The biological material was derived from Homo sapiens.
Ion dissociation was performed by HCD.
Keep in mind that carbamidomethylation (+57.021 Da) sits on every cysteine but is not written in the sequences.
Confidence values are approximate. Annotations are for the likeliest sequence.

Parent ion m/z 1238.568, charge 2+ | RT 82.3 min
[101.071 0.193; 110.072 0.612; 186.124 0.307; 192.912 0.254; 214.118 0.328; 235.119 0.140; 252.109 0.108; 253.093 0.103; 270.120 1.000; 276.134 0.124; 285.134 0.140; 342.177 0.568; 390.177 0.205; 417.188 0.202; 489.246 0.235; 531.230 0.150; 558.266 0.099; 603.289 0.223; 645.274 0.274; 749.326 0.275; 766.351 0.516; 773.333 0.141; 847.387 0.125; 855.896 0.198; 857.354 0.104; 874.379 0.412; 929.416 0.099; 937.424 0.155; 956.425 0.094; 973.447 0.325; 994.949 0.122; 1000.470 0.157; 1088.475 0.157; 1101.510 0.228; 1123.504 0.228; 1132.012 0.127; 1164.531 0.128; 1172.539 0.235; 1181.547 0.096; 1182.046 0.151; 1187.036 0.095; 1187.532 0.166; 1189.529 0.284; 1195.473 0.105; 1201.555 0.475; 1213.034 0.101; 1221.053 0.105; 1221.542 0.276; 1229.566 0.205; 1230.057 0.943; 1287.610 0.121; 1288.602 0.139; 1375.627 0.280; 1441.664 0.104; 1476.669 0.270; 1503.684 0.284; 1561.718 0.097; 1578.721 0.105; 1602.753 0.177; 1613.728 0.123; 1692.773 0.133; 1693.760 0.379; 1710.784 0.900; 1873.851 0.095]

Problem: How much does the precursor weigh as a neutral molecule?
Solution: Neutral mass = 2 × (m/z − 1.00728) = 2475.121 Da.

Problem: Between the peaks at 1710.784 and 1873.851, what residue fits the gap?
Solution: The two peaks differ by 163.067; this matches tyrosine (Y), residue mass 163.063.

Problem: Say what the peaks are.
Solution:
m/z 270.120: y2
m/z 417.188: y3
m/z 531.230: y4
m/z 645.274: y5
m/z 773.333: y6
m/z 874.379: y7
m/z 973.447: y8
m/z 1088.475: y9
m/z 1189.529: y10
m/z 1288.602: y11
m/z 1375.627: y12
m/z 1476.669: y13
m/z 1613.728: y14
m/z 1710.784: y15
m/z 855.896: y15++
m/z 1873.851: y16
m/z 937.424: y16++
m/z 1132.012: y19++
m/z 1181.547: y20++
m/z 214.118: b2
m/z 342.177: b3
m/z 489.246: b4
m/z 603.289: b5
m/z 766.351: b6
m/z 1000.470: b8
m/z 1101.510: b9
m/z 1287.610: b11
m/z 1503.684: b13
m/z 1602.753: b14
m/z 1172.539: b20++
m/z 252.109: y2-H2O
m/z 253.093: y2-NH3
m/z 857.354: y7-NH3
m/z 956.425: y8-NH3
m/z 1692.773: y15-H2O
m/z 1693.760: y15-NH3
m/z 847.387: y15-NH3++
m/z 1123.504: y19-NH3++
m/z 749.326: b6-NH3
m/z 186.124: a2
m/z 1229.566: precursor-H2O++
m/z 1230.057: precursor-NH3++
m/z 235.119: int PH
m/z 276.134: int QF
m/z 285.134: int FH
m/z 390.177: int QFN
m/z 101.071: Q immonium
m/z 110.072: H immonium
m/z 1182.046: y20++ M+1

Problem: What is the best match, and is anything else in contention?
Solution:
* NVQFNYPHTSVTDVTQNNFHN (99%)